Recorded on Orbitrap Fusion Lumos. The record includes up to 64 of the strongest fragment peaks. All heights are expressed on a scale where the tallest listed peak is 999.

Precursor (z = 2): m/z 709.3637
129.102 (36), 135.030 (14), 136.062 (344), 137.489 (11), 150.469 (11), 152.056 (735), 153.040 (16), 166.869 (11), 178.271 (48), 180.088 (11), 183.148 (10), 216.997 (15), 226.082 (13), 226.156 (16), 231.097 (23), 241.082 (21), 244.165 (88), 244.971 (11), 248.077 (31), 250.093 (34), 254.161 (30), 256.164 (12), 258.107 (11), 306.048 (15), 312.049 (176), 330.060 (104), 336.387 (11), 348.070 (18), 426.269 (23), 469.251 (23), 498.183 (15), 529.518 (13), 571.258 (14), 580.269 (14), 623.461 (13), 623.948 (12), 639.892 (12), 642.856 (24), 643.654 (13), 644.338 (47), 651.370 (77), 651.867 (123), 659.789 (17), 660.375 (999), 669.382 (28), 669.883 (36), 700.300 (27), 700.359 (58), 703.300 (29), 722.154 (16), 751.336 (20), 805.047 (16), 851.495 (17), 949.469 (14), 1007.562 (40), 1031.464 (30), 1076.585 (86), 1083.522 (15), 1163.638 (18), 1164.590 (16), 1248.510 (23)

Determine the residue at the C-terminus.
The residue is lysine (K).

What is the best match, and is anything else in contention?
1. RPSQPLNTLS[+79.9663]PK (confidence 99%)

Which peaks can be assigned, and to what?
y1-H2O 129.102, y2-H2O 226.156, y2 244.165, b2 254.161, y4-H3PO4 426.269, b4 469.251, precursor-H3PO4++ 660.375, precursor-H2O++ 700.359, y8-H3PO4 851.495, y8 949.469, b9 1007.562, b10-H3PO4 1076.585, y11-H3PO4 1163.638

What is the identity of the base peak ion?
The ion observed at m/z 660.375 is precursor-H3PO4++. It represents the whole peptide after loss of phosphoric acid.

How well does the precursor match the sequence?
Using the theoretical m/z of 709.3636, one obtains an error of +0.2 ppm.

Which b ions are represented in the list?
b2, b4 and b9.